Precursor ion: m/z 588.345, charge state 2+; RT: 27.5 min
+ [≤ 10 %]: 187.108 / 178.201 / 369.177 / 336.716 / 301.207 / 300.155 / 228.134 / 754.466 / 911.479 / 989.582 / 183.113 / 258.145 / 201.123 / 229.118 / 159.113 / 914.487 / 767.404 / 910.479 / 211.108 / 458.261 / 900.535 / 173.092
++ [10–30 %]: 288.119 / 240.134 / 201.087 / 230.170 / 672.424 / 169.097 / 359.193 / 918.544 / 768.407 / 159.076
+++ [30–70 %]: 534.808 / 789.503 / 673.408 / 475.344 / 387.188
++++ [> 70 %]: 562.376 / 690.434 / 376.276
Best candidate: VSAEVQSVK(+229.16) - 0.99
Explained intensity: 86%; Backbone bonds with an ion: 7 of 8; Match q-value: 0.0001; Precursor neutral mass: 1174.675 Da
Matched peaks: internal SA 159.076, a2 159.113, b2-H2O 169.097, internal AE-CO 173.092, b2 187.108, internal AE 201.087, internal EV-CO 201.123, internal EV-H2O 211.108, internal VQ 228.134, internal EV 229.118, intact tag 230.170, b3-H2O 240.134, b3 258.145, internal SAE 288.119, internal AEV 300.155, y4-H2O++ 336.716, a4 359.193, b4-H2O 369.177, y1 376.276, b4 387.188, y2 475.344, y3 562.376, y4-H2O 672.424, y4-NH3 673.408, y4 690.434, y5 789.503, y6-H2O 900.535, y6 918.544, y7 989.582

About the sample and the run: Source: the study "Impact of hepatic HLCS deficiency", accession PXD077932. Biological source: Mus musculus. Experimental condition: run type: fraction series; material: liver; genotype: Hlcs floxed; time: 24 h fasted; tmt mix: eGFP-injected control and iCre-injected Hlcs liver knockout; fraction: 11. The proteins were cleaved with trypsin. Fragment spectra were generated by HCD and measured on Orbitrap Fusion Lumos.